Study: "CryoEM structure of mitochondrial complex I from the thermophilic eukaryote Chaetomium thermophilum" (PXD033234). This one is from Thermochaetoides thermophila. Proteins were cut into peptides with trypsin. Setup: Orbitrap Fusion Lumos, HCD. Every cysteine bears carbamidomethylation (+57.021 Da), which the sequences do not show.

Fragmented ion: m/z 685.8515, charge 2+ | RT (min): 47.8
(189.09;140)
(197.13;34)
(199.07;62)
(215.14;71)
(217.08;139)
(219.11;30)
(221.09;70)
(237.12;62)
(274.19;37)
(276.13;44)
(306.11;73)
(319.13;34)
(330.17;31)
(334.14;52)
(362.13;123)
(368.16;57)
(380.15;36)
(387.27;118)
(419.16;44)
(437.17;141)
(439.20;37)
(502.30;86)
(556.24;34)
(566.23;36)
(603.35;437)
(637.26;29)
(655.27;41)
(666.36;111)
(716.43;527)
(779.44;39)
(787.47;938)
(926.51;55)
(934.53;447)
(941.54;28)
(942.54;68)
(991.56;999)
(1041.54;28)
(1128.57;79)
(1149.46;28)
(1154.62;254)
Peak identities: 189.09 a2+; 197.13 int(IT-H2O); 199.07 b2-H2O+; 215.14 int(IT); 217.08 b2+; 219.11 int(FA); 221.09 int(YG); 274.19 y2+; 276.13 int(GFA); 330.17 int(ITD); 362.13 b3-H2O+; 368.16 int(YGF); 380.15 b3+; 387.27 y3+; 419.16 b4-H2O+; 437.17 b4+; 439.20 int(YGFA); 502.30 y4+; 566.23 b5-H2O+; 603.35 y5+; 637.26 b6-H2O+; 655.27 b6+; 716.43 y6+; 787.47 y7+; 934.53 y8+; 991.56 y9+; 1154.62 y10+
Match: DTYGFAITDIVR
Assignment confidence: very high, 99%
PTMs: none | Theoretical neutral mass: 1369.6878 Da | Explained intensity: 88% | Bond coverage: 9 of 11 | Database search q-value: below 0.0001 | Taxon: Chaetomium thermophilum | Observed mass: 1369.688 Da